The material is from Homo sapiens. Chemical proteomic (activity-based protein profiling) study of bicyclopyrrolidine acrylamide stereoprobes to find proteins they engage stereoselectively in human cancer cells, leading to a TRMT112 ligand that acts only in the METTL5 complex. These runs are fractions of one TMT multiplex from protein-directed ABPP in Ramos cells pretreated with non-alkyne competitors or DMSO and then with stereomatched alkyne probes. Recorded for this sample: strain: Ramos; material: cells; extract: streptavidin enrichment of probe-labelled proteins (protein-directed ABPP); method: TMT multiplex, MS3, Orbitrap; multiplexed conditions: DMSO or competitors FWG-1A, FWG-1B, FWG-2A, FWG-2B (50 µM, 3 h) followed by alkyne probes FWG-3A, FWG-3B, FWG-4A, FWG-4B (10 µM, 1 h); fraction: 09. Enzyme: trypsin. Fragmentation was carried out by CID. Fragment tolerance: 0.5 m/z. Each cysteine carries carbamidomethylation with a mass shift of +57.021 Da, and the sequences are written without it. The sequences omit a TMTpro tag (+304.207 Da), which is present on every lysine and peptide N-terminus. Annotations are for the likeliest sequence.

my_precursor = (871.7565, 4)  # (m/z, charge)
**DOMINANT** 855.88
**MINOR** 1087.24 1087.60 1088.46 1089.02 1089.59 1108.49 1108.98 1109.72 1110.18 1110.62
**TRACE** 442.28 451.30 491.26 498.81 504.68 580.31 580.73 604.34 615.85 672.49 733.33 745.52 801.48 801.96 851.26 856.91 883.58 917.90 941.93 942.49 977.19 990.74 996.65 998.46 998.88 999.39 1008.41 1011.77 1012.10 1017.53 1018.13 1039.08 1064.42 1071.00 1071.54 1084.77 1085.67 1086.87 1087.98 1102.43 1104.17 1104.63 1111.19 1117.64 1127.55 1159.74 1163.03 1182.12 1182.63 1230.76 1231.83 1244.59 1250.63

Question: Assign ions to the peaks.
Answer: 451.30 is y1+, 883.58 is y2+, 996.65 is y3+, 1159.74 is y4+, 801.48 is y8++, 1017.53 is y9++, 1117.64 is y11++, 1182.12 is y12++, 491.26 is b2+, 733.33 is b4+, 1071.00 is b13++, 1163.03 is b15++, 1108.49 is y11-H2O++

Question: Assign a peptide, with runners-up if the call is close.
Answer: ADLEM[+15.9949]QIESLKEELAYLKK 0.99

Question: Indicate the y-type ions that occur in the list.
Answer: y1, y2, y3, y4, y8, y9, y11 and y12.